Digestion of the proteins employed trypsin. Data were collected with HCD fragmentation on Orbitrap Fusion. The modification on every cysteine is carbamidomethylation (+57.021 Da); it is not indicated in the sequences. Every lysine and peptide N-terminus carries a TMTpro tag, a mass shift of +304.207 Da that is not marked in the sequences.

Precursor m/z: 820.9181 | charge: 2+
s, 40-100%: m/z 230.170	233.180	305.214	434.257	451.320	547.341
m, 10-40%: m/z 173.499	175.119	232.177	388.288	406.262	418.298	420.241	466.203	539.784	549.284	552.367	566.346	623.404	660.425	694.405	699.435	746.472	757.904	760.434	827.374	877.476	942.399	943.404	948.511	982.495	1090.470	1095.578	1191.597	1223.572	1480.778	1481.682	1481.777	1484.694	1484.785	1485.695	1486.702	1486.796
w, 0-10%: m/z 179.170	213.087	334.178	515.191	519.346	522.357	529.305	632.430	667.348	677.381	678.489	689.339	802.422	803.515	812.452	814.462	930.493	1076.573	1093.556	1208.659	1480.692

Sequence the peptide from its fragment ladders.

The neutral mass is 1639.822 Da for the 2+ precursor at m/z 820.9181.

y ions read from the C-terminal end; the starting point is water plus a proton (19.018):
y1 451.320: +432.302 = K(+304.21)
y2 552.367: +101.047 = T
y3 699.435: +147.068 = F
y4 814.462: +115.027 = D
Subtract the last y ion from the whole peptide (MH+): 826.37 = a gap (residues unknown)

Here is the b series, read from the N-terminus and starting from a proton (1.007):
b1 434.257: +433.250 = E with the terminal +304.21
b2 549.284: +115.027 = D
b4 827.374: +278.090 = a mass that would fit D + Y, or F + M, or M + M(+15.99)
b5 942.399: +115.025 = D
Mass difference, last b ion to MH+ minus H2O: 680.42 = a gap (residues unknown)

Sequence with mass gaps: ED{278.090}DFTK.

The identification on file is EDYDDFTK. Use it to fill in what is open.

278.090 = YD (calculated 278.090)
Calculated mass 1639.823 Da; observed 1639.822 Da.

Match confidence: 0.99
Assignments: 451.320 (y1); 552.367 (y2); 699.435 (y3); 814.462 (y4); 434.257 (b1); 549.284 (b2); 827.374 (b4); 942.399 (b5); 406.262 (a1); 305.214 (intact tag)